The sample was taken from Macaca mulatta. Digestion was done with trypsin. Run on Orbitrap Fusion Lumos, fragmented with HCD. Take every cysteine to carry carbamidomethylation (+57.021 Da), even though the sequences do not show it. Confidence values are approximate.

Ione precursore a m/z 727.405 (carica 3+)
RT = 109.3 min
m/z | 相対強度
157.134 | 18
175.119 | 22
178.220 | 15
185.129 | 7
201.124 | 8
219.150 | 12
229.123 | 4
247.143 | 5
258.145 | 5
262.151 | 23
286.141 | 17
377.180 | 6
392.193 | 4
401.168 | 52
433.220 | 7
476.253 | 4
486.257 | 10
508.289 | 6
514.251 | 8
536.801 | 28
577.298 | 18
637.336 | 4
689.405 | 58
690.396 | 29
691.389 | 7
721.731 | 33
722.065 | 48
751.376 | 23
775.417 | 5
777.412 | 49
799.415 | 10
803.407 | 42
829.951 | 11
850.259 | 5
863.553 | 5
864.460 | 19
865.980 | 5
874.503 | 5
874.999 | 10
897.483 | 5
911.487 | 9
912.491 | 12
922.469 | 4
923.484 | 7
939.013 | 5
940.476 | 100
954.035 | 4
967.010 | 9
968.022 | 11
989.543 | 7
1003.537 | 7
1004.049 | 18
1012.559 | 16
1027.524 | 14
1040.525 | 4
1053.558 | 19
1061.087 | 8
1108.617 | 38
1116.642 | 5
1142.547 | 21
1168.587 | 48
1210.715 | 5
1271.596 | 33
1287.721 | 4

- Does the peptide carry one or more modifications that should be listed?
  The answer is no.

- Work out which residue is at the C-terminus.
  That is arginine (R).

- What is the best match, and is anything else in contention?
  RFEQLELRPVLYNYLAR, probability 0.99

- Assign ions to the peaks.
  y1 = 175.119; y6 = 799.415; y7 = 912.491; y9 = 1108.617; y11(2+) = 689.405; y14(2+) = 874.503; y15(2+) = 939.013; y16(2+) = 1012.559; b3 = 433.220; b6 = 803.407; b8(2+) = 536.801; b11(2+) = 691.389; b13(2+) = 829.951; b14(2+) = 911.487; b15(2+) = 968.022; b16(2+) = 1003.537; y14-NH3(2+) = 865.980; y16-NH3(2+) = 1004.049; p-NH3(3+) = 721.731; p-NH3(3+)+i = 722.065; y14(2+)+i = 874.999